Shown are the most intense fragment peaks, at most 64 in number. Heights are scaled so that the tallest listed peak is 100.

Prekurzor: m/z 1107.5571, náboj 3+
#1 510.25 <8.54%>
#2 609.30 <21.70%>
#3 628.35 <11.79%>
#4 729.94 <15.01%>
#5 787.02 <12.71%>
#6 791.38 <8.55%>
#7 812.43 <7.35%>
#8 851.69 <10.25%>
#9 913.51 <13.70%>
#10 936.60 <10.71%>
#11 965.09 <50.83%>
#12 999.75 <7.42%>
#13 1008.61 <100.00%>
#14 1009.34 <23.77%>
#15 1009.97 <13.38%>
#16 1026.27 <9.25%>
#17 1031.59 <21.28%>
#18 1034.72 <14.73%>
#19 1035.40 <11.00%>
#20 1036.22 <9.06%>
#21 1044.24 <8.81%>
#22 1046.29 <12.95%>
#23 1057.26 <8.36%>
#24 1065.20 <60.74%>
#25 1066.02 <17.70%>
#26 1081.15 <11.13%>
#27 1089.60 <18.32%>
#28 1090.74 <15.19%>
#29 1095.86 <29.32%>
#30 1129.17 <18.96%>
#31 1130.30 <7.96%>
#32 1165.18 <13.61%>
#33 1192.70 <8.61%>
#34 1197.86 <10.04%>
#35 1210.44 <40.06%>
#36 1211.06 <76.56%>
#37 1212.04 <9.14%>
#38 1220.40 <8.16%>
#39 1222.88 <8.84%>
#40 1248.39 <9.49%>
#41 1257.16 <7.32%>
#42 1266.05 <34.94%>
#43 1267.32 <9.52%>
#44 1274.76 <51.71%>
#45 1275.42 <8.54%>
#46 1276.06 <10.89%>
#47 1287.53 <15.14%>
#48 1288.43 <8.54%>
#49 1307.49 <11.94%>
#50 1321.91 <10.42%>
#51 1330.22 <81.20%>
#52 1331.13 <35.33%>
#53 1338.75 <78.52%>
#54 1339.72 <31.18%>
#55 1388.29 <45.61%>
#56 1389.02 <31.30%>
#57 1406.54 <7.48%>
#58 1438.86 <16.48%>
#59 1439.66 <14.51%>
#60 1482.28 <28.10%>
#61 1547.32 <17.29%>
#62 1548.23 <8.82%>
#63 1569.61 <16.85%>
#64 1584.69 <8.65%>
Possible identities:
1. EVESTVQQYQISGGLENPYTALTAHDLTKK, probability 0.99
PTMs: none
Elemental formula: C145H230N38O51
Theoretical neutral mass: 3319.6572 Da
Mass error: -2.3 ppm
Intensity explained: 47%
Cleavages seen: 16 of 29
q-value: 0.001
Protein match: Alpha-actinin, sarcomeric (BEMITA_LOCUS5431, A0A9P0A885)
Residues: 354-383
Measured neutral mass: 3319.649 Da
Order not shown by the fragments: E1-E3, G14-L15, P18-L22, A24-K30
Explained peaks:
y13^2: 729.94
y14^2: 787.02
y7: 812.43
y15^2: 851.69
y8: 913.51
y17^2: 936.60
y18^2: 965.09
y19-H2O^2: 999.75
y19^2: 1008.61
y20^2: 1065.20
y21^2: 1129.17
b10: 1192.70
y22^2: 1211.06
y23^2: 1274.76
b11-H2O: 1287.53
b11-H2O iso1: 1288.43
y24^2: 1338.75
y25^2: 1388.29
y26^2: 1438.86
y27^2: 1482.28

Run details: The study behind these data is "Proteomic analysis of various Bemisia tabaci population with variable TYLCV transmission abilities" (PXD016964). The sample material stems from Bemisia tabaci. Recorded for this sample: material: whole adult insects; medium: cotton seedlings. The protease here was trypsin. Data were collected on LTQ Orbitrap Velos. Fragment tolerance: 0.5 m/z.